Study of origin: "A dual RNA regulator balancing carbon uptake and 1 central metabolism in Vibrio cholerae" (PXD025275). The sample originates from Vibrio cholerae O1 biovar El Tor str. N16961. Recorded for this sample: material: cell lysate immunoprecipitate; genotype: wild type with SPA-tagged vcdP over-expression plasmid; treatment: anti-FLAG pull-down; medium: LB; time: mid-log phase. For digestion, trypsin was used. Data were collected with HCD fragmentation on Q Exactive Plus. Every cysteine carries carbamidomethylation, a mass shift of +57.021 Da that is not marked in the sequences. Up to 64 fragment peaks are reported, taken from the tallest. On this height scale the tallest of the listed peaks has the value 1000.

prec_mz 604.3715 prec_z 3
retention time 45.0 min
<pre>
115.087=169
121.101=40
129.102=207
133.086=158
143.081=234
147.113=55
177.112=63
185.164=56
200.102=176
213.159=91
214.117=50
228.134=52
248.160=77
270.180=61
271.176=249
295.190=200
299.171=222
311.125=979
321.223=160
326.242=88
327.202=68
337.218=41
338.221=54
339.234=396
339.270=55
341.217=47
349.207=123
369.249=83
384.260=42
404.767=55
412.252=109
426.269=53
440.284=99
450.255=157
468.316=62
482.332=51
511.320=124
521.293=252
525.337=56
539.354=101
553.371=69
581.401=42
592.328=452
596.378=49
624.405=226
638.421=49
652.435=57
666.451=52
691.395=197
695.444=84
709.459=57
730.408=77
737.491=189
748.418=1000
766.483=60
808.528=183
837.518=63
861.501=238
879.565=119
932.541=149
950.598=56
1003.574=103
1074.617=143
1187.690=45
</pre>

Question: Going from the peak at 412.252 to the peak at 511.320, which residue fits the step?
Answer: gap=99.068; residue=valine (V); residue mass=99.068

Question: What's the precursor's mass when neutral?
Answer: 1810.093 Da, which is the difference m/z − 1.00728 multiplied by 3.

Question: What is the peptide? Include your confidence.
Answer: AAGVIVLIAAALGVAATTTK
Certainty: firm, 99%

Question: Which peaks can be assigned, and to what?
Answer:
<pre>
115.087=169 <a_2>
121.101=40 <n/a>
129.102=207 <y_1-H2O>
133.086=158 <n/a>
143.081=234 <b_2>
147.113=55 <y_1>
177.112=63 <n/a>
185.164=56 <internal VI-CO>
200.102=176 <b_3>
213.159=91 <internal VI>
214.117=50 <internal AAA>
228.134=52 <internal AGV>
248.160=77 <y_2>
270.180=61 <internal GVI>
271.176=249 <a_4>
295.190=200 <n/a>
299.171=222 <b_4>
311.125=979 <n/a>
321.223=160 <n/a>
326.242=88 <internal IVL>
327.202=68 <internal IAAA>
337.218=41 <n/a>
338.221=54 <n/a>
339.234=396 <n/a>
339.270=55 <n/a>
341.217=47 <internal AGVI>
349.207=123 <y_3>
369.249=83 <internal GVIV>
384.260=42 <a_5>
404.767=55 <n/a>
412.252=109 <b_5>
426.269=53 <n/a>
440.284=99 <n/a>
450.255=157 <y_4>
468.316=62 <n/a>
482.332=51 <n/a>
511.320=124 <b_6>
521.293=252 <y_5>
525.337=56 <n/a>
539.354=101 <n/a>
553.371=69 <n/a>
581.401=42 <n/a>
592.328=452 <y_6>
596.378=49 <n/a>
624.405=226 <b_7>
638.421=49 <n/a>
652.435=57 <n/a>
666.451=52 <n/a>
691.395=197 <y_7>
695.444=84 <n/a>
709.459=57 <n/a>
730.408=77 <y_8-H2O>
737.491=189 <b_8>
748.418=1000 <y_8>
766.483=60 <n/a>
808.528=183 <b_9>
837.518=63 <n/a>
861.501=238 <y_9>
879.565=119 <b_10>
932.541=149 <y_10>
950.598=56 <b_11>
1003.574=103 <y_11>
1074.617=143 <y_12>
1187.690=45 <y_13>
</pre>

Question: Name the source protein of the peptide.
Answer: Protein translocase subunit SecE (secE, Q9KV36), residues 46 to 65.